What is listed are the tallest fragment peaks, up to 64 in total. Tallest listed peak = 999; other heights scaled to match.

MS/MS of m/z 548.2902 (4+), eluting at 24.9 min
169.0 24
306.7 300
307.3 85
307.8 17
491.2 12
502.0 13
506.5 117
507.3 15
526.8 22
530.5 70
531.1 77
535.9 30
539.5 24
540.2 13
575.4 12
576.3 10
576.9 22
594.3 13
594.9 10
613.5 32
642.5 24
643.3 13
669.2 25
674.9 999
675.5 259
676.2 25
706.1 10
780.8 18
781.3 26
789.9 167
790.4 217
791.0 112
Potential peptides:
1. APPSGGPGFLSIERPDSRPPR - low
Annotated peaks:
169.0 24 b2
306.7 300 y5^2
307.3 85 ?
307.8 17 ?
491.2 12 ?
502.0 13 ?
506.5 117 ?
507.3 15 ?
526.8 22 ?
530.5 70 ?
531.1 77 ?
535.9 30 ?
539.5 24 ?
540.2 13 ?
575.4 12 ?
576.3 10 ?
576.9 22 ?
594.3 13 ?
594.9 10 ?
613.5 32 y17^3
642.5 24 y18^3
643.3 13 ?
669.2 25 ?
674.9 999 y19^3 or b14-H2O^2
675.5 259 ?
676.2 25 ?
706.1 10 ?
780.8 18 ?
781.3 26 ?
789.9 167 ?
790.4 217 b16^2
791.0 112 ?

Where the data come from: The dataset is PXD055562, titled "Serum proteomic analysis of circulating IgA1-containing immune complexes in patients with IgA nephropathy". The analysed material came from Homo sapiens. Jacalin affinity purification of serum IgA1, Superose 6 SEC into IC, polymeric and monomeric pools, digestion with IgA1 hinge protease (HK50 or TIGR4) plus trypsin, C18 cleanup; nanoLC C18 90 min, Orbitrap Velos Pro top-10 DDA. The sample: material: blood serum; extract: monomeric IgA1 fraction. The proteins were cleaved with trypsin. Instrument | LTQ Orbitrap Velos. Low-resolution MS/MS; allow 0.5 m/z on fragment masses.